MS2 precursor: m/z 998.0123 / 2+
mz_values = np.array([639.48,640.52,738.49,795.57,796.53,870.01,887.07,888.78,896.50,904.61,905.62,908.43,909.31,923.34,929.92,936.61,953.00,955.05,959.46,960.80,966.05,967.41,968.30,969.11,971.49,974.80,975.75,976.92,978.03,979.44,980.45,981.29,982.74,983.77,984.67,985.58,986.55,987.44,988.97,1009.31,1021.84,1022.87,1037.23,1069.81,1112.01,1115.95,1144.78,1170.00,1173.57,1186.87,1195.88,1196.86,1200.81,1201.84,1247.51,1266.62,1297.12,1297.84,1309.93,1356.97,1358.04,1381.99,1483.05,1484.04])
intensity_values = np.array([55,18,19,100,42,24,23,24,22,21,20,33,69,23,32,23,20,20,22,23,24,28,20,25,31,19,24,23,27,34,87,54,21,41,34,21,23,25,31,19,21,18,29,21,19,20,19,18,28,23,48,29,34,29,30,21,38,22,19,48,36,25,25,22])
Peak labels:
  795.57 y8
  639.48 y6
  1195.88 y12
  1356.97 b13
  796.53 y8 iso1
  1358.04 b13 iso1
  1200.81 b11
  908.43 y9
  988.97 precursor-H2O(2+)
  1196.86 y12 iso1
  1201.84 b11 iso1
  1381.99 y13
  1483.05 y14
  1484.04 y14 iso1
  1069.81 b10-H2O
  1021.84 y10
  974.80 b9
  738.49 y7
  640.52 y6 iso1
Best hit: NVDALTWSSLIGVYGSQGK
Est. probability: 99%
Other possibilities: none close
Modifications: none | Elemental formula: C89H139N23O29 | Theoretical neutral mass: 1994.0109 Da | Mass error: -0.4 ppm | Matched intensity: 35% | Backbone bonds with an ion: 8 of 18 | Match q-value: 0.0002 | Precursor neutral mass: 1994.010 Da | Stretches of unproven order: N1-L5, Y14-K19

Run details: The sample was taken from Selaginella moellendorffii. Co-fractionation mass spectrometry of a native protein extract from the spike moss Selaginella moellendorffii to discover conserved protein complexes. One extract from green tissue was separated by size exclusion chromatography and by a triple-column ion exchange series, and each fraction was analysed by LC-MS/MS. Sample conditions: run type: fraction series; material: green tissue; extract: native protein extract, size exclusion chromatography; fraction: SEC fraction 04. Proteins were cut into peptides with trypsin. Acquisition instrument: Orbitrap Fusion Lumos. Low-resolution MS/MS; allow 0.5 m/z on fragment masses.